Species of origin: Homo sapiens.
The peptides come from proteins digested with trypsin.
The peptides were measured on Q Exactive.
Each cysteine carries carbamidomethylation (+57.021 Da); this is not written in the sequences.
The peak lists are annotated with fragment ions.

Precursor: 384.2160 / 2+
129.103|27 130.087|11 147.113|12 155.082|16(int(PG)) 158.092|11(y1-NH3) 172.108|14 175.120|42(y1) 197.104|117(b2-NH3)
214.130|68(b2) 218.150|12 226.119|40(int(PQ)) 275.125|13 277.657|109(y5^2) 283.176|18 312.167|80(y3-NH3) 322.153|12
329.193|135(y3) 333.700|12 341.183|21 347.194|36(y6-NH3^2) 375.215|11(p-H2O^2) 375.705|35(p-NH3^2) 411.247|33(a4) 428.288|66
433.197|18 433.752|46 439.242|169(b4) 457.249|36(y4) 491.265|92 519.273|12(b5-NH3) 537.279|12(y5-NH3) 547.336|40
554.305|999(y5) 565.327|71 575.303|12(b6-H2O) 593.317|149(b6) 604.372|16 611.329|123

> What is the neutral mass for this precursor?
The m/z less the proton mass (1.00728), all multiplied by 2, is 766.417 Da.

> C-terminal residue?
Arginine [R].

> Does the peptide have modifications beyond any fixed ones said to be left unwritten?
No, nothing to report.

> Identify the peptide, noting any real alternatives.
{"GRPQPGR": "strong"}

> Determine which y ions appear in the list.
y1, y3, y4 and y5.

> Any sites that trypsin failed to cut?
No.

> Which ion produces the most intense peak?
Assignment for m/z 554.305: y5, i.e. the last 5 residues (PQPGR), charge 1+.

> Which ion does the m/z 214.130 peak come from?
The peak at m/z 214.130 comes from b2, that is, the first 2 residues (GR), charge 1+.